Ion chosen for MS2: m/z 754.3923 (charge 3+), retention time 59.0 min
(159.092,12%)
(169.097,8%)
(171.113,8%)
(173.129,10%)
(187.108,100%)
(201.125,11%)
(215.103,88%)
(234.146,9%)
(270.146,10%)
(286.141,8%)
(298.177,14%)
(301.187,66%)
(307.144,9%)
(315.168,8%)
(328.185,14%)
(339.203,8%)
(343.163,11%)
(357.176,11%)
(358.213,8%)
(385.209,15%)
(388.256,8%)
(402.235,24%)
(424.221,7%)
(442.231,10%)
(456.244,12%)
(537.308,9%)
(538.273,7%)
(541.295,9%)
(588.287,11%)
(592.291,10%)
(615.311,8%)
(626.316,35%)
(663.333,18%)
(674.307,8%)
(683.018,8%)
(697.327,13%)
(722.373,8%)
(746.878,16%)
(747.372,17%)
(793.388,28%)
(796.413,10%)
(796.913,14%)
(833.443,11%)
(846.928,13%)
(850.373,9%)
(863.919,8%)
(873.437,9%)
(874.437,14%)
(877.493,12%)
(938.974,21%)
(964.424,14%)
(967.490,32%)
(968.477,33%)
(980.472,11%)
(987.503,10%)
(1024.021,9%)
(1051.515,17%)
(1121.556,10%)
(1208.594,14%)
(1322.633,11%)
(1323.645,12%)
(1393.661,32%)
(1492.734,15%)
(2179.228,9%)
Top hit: DVLGPSTVVANSDEPQHLTPGK, probability 0.99
Modified residues: none
Formula: C97H157N27O35
Mass error: +9.5 ppm
Bonds covered: 13 of 21
Order not fixed by the main ion series: D1-V2, P5-S6, D13-E14, P15-L18, P20-K22
Assignments: 171.113 internal-LG, 173.129 internal-TV-CO, 187.108 a2, 201.125 internal-TV, 215.103 b2, 286.141 internal-PST, 301.187 y3, 328.185 b3, 343.163 internal-GPST, 385.209 b4, 402.235 y4, 683.018 y20+++, 697.327 y13++, 746.878 y14++, 796.413 y15++, 796.913 y15++ M+1, 846.928 y16++, 877.493 y8, 938.974 y18++, 967.490 y19++, 1024.021 y20++, 1121.556 y10, 1208.594 y11, 1322.633 y12, 1323.645 y12 M+1, 1393.661 y13, 1492.734 y14

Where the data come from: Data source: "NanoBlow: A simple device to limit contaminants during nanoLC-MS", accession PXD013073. Sampled organism(s): Mus musculus. Digestion enzyme: trypsin. Fragment spectra were generated by HCD and measured on Q Exactive.